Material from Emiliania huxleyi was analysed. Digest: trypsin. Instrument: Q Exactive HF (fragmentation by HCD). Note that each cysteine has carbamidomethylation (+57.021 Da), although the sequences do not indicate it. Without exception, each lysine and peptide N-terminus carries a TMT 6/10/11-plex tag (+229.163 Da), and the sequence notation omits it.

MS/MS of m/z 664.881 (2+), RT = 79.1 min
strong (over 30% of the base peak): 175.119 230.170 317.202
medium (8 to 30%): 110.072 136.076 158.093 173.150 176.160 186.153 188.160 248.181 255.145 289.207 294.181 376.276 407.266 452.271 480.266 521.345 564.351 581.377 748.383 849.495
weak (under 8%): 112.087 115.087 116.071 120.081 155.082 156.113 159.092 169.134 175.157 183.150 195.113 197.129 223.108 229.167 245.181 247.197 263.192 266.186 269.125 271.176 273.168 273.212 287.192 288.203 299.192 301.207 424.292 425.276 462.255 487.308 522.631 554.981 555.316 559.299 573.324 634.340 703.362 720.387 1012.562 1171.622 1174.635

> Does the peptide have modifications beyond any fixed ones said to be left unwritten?
No, none.

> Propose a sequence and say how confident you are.
* SYPGNPPVLR - 0.99

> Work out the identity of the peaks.
whole tag = 230.170, y1 = 175.119, b1 = 317.202, b2 = 480.266, b5 = 748.383, a1 = 289.207, imm. Y = 136.076, y5 = 581.377, a2 = 452.271, y8 = 849.495, internal PPV = 294.181, y1-NH3 = 158.093, y5-NH3 = 564.351, internal PPVL = 407.266, b4 = 634.340, internal PV-CO = 169.134, internal PGN = 269.125, internal PV = 197.129, a5 = 720.387, y2-NH3 = 271.176, b2-H2O = 462.255, internal PG = 155.082, imm. R-NH3 = 112.087, y2 = 288.203, y9 = 1012.562, internal PP = 195.113

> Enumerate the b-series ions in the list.
b1, b2, b4 and b5.